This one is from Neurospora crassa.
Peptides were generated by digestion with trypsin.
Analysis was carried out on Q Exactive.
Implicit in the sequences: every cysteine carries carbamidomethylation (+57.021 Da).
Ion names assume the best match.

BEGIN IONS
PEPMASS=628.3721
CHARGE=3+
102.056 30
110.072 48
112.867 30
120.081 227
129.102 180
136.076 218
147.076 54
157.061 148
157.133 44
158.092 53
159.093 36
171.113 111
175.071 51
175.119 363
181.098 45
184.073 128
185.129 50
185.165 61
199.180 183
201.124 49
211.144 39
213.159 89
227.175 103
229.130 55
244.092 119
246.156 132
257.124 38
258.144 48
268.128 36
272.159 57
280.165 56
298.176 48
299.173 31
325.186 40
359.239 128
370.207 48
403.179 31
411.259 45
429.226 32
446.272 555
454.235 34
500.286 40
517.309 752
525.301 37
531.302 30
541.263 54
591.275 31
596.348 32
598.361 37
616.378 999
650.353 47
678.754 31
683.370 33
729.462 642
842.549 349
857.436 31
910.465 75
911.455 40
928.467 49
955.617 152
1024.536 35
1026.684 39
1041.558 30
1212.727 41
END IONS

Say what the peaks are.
[(175.119, "y1"), (246.156, "y2"), (359.239, "y3"), (446.272, "y4"), (517.309, "y5"), (616.378, "y6"), (729.462, "y7"), (842.549, "y8"), (175.071, "b2"), (857.436, "b9"), (928.467, "b10"), (1041.558, "b11"), (158.092, "y1-NH3"), (229.130, "y2-NH3"), (500.286, "y5-NH3"), (598.361, "y6-H2O"), (157.061, "b2-H2O"), (244.092, "b3-H2O"), (541.263, "b6-H2O"), (910.465, "b10-H2O"), (911.455, "b10-NH3"), (1024.536, "b11-NH3"), (147.076, "a2"), (157.133, "int(AL-CO)"), (171.113, "int(VA)"), (185.129, "int(AL)"), (185.165, "int(VI-CO)"), (199.180, "int(LL-CO)"), (201.124, "int(TV)"), (213.159, "int(VI)"), (227.175, "int(LL)"), (257.124, "int(NAA)"), (258.144, "int(VAS)"), (272.159, "int(ASL)"), (280.165, "int(PTV-H2O)"), (298.176, "int(PTV)"), (299.173, "int(INA)"), (370.207, "int(INAA)"), (411.259, "int(PTVI)"), (525.301, "int(PTVIN)")]

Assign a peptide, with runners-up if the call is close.
SSSPTVINAALLLVASLAR
Match probability: 99%

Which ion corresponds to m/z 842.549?
The peak at m/z 842.549 is the ion y8, which here means the last 8 residues (LLVASLAR), charge 1+.